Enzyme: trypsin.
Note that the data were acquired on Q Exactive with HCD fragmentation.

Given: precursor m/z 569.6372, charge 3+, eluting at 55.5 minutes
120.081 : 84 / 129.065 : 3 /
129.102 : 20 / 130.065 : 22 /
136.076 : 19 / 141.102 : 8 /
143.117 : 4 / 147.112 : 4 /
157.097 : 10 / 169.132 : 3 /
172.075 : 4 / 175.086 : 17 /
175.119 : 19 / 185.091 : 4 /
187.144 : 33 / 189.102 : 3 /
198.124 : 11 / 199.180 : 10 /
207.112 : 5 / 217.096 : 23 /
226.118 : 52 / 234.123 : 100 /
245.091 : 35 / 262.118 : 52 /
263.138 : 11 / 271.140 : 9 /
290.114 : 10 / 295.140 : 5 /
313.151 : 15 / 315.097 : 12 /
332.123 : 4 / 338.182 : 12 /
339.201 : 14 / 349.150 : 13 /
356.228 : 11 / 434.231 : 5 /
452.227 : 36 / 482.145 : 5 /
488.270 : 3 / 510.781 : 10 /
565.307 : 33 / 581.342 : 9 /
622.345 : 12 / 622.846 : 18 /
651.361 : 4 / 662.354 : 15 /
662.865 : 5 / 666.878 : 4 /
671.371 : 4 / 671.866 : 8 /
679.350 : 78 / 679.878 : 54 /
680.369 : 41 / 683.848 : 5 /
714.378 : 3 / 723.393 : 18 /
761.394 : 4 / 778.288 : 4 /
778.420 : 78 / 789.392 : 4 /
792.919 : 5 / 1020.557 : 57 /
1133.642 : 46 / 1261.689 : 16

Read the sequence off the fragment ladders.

Precursor: m/z 569.6372; charge: 3+; neutral mass: 1705.890 Da.

y ladder as read from the C-terminus, with water plus a proton (19.018) as the base:
y1 175.119: +156.101 = R
y2 338.182: +163.063 = Y
y3 452.227: +114.045 = N
y4 565.307: +113.080 = L/I
y5 679.350: +114.043 = N
y6 778.420: +99.070 = V
y ion 1020.557: +242.137 = a gap, perhaps E + L/I, or K + N
y ion 1133.642: +113.085 = L/I
y ion 1261.689: +128.047 = Q
Difference between MH+ and the last y ion: 445.21 = unidentified residues

b fragments, read from the N-terminus, starting with one proton (1.007):
b2 262.118: +261.111 = a gap, perhaps F + N
b3 349.150: +87.032 = S

From b 349.150, y 1261.689 and the neutral mass: 97.07 = P

From these steps alone: <gap 261.111>SPQL<gap 242.137>VNLNYR. Any L could be I.

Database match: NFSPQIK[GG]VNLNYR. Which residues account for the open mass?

261.111: NF, 261.111 by calculation
242.137: K[GG], 242.138 by calculation
Its calculated mass is 1705.890 Da, and the precursor gives 1705.890.

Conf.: very high
Peak annotations:
mz,ion
120.08,immonium F
136.08,immonium Y
157.10,internal SP-CO
175.12,y1
185.09,internal SP
198.12,internal PQ-CO
226.12,internal PQ
234.12,a2
245.09,b2-NH3
262.12,b2
295.14,internal SPQ-H2O
313.15,internal SPQ
332.12,b3-NH3
338.18,y2
339.20,internal PQI
349.15,b3
356.23,internal IK[GG]
452.23,y3
510.78,y7 2+
565.31,y4
581.34,internal PQIK[GG]
622.85,y9-NH3 2+
671.37,y10-NH3 2+
679.35,y5
679.88,y10 2+
723.39,y11 2+
761.39,y6-NH3
778.42,y6
1020.56,y7
1133.64,y8
1261.69,y9